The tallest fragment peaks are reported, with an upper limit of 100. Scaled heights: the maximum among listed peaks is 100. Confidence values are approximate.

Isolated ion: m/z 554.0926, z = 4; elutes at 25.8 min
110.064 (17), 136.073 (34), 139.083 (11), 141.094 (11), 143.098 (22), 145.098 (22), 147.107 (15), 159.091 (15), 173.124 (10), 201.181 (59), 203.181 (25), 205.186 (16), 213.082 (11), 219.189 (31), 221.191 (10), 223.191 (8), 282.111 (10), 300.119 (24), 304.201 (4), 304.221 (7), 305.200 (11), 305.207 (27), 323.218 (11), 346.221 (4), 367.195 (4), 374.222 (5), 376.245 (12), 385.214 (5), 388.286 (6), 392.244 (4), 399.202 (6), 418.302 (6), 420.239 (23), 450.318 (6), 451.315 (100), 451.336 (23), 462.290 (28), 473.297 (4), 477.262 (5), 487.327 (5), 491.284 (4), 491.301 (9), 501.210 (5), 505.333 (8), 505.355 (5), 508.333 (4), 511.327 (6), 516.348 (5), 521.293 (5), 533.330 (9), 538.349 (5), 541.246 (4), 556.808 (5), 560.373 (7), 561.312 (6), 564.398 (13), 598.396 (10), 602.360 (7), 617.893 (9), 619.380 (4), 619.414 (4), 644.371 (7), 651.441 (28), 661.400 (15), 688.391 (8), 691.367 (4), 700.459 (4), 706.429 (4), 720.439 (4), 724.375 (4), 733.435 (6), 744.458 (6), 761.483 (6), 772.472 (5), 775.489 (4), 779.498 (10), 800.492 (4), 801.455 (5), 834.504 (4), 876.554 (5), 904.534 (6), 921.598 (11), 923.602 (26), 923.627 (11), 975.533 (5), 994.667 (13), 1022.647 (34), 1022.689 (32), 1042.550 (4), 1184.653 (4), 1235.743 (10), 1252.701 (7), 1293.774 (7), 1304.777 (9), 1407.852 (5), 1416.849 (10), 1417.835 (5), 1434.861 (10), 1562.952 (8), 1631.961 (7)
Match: (+304.21)-WK(+304.21)VPDSLQSLK(+304.21) (prob. 0.99)
Modified residues: an iTRAQ 8-plex tag on the N-terminus, an iTRAQ 8-plex tag on K2 and an iTRAQ 8-plex tag on K11
Monoisotopic mass: 2212.3348 Da
Precursor error: +2.9 ppm
Explained intensity: 29%
Bond coverage: 8 of 10
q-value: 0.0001
Measured neutral mass: 2212.341 Da
Order not fixed by the main ion series: P4-S6
Assignments:
- y1, 451.315
- y2, 564.398
- y3, 651.441
- y4, 779.498
- b1, 491.284
- b2, 923.602
- b3, 1022.647
- b6(2+), 661.400
- b7, 1434.861
- y4-18, 761.483
- b7-18, 1416.849
- b7-17, 1417.835
- b9-18, 1631.961
- a3, 994.667
- internal-PDS-18, 282.111
- internal-PDS, 300.119
- internal-K(+304.21)VPD, 744.458
- immonium W, 159.091

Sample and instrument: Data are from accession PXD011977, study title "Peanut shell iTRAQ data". Sampled organism(s): Arachis hypogaea. Sample conditions: run type: fraction series; material: shell; extract: high-pH reversed-phase peptide fraction; itraq channels: mixed treatment conditions. Proteins were proteolysed with trypsin. Recorded on TripleTOF 5600.